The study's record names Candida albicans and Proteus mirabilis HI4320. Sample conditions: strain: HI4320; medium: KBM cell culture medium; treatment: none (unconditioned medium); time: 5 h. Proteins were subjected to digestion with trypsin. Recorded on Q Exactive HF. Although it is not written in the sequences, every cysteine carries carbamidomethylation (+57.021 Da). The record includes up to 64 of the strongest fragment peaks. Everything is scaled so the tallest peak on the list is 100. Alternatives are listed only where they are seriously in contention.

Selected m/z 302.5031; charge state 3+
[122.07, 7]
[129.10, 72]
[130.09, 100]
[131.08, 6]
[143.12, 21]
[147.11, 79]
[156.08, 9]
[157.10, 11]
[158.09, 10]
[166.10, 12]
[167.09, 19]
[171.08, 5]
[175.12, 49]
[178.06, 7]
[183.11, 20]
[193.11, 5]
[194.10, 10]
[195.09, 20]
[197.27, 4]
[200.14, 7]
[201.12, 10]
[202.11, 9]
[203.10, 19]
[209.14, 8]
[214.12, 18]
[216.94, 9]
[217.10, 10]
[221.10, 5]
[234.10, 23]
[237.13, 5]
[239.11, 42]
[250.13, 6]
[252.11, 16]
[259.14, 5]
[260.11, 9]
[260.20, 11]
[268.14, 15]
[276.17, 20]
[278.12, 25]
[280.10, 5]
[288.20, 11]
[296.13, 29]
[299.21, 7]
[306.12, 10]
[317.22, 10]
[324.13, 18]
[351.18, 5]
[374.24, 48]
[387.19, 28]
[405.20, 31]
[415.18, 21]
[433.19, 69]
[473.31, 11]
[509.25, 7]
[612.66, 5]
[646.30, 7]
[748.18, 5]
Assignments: 129.10 (y1-H2O), 130.09 (y1-NH3), 147.11 (y1), 157.10 (int. VG), 167.09 (int. GH-CO), 195.09 (int. GH), 209.14 (int. HV-CO), 214.12 (int. VGG), 217.10 (b4 2+), 221.10 (b2-H2O), 237.13 (int. HV), 239.11 (b2), 260.20 (y2), 268.14 (a3), 278.12 (b3-H2O), 296.13 (b3), 299.21 (y3-H2O), 317.22 (y3), 351.18 (int. GHVG), 374.24 (y4), 405.20 (a4), 415.18 (b4-H2O), 433.19 (b4), 473.31 (y5), 646.30 (b7)
Proposed sequence: HTGHVGGIK - almost certain
Formula: C39H64N14O11; Theoretical neutral mass: 904.4879 Da; Intensity explained: 64%; Cleavages seen: 7 of 8; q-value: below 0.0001; Organism: Proteus mirabilis; Measured neutral mass: 904.487 Da; Stretches of unproven order: H1-T2